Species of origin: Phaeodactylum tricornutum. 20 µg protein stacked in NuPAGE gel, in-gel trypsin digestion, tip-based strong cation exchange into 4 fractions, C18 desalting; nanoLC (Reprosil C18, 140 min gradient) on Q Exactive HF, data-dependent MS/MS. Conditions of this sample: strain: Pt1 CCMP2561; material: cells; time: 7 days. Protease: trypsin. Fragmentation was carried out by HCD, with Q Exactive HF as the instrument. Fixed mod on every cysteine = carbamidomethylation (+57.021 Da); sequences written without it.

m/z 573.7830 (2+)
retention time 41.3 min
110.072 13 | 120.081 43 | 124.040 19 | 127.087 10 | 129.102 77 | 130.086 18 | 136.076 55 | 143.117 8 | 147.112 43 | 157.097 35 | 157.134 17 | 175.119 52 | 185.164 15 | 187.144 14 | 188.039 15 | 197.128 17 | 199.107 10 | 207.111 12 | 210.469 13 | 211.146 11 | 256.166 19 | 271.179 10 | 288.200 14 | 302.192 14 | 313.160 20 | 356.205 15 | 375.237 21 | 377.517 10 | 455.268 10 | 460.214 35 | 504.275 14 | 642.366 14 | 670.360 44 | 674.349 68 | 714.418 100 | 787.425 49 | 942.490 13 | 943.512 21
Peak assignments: [(175.119, "y1"), (288.200, "y2"), (375.237, "y3"), (504.275, "y4"), (714.418, "y6"), (942.490, "y8"), (271.179, "y2-NH3")]
Top hit: GM[Oxidation]NNPLESLR, probability 0.99
PTMs: oxidation on M2 | Chemical formula: C46H79N15O17S | Precursor mass error: +1.3 ppm | Cleavages seen: 6 of 9 | Protein: Uncharacterized protein (PHATRDRAFT_44298, B7FTM0) | Residues: 1640-1649 | Order not fixed by the main ion series: G1-M2, P5-L6